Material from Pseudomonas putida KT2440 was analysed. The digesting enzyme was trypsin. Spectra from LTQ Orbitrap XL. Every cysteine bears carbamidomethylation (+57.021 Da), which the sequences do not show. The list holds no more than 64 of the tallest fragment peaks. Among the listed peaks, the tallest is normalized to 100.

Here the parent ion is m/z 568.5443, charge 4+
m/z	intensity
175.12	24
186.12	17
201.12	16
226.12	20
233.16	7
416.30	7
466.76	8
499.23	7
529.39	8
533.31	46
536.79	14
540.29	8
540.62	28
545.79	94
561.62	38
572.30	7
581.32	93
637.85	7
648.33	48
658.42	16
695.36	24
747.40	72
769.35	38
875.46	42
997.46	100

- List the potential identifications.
  TSVDHGTALDLAGTGKVDTGSLR
Estimated probability: 90%

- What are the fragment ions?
  175.12  y1
533.31  y5
648.33  y6
747.40  y7
466.76  y9(2+)
545.79  y11(2+)
581.32  y12(2+)
637.85  y13(2+)
695.36  y14(2+)
769.35  b8
997.46  b10
499.23  b10(2+)
536.79  y11-18(2+)
572.30  y12-18(2+)
186.12  internal GK
201.12  internal SL

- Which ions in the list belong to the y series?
  y1, y5, y6, y7, y9, y11, y12, y13 and y14.

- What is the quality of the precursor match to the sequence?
  We calculate m/z 568.5448, so the error is -0.9 ppm.